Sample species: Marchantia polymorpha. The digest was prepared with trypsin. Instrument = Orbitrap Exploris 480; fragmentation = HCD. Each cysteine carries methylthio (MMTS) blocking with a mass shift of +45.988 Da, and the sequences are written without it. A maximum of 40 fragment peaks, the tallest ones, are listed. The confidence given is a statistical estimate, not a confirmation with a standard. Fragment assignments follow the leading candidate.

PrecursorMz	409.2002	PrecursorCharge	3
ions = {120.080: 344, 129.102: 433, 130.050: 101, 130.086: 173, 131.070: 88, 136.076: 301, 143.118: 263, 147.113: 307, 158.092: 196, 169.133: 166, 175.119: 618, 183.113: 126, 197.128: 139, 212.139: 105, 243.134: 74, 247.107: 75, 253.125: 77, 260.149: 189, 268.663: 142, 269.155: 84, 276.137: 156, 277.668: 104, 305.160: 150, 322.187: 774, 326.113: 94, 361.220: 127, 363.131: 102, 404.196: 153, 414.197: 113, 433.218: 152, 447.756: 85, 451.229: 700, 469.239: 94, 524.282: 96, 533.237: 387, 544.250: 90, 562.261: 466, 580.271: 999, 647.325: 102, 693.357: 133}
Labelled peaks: y(1) +R (175.119); y(2) +F (322.187); y(3) +E (451.229); y(4) +E (580.271); y(5) +L (693.357); b(2) +M[Oxidation]K (276.137); b(3) +Q (404.196); b(4) +E (533.237); y(1)-NH3 (158.092); y(2)-NH3 (305.160); y(3)-H2O (433.218); y(4)-H2O (562.261); b(2)-CH4SO (212.139); b(4)-CH4SO (469.239); EL internal (243.134); imm F (120.080)
Best candidate: M[Oxidation]KQELEEFR (prob. 99%)
Modified residues: oxidation on M1 | Chemical formula: C52H84N14O18S | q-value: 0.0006 | Protein match: Protein CASP (AXG93_2278s1520, A0A176WI88) | Position in protein: 153-161 | Taxon: Marchantia polymorpha | Measured neutral mass: 1224.579 Da | Order not fixed by the main ion series: M1-K2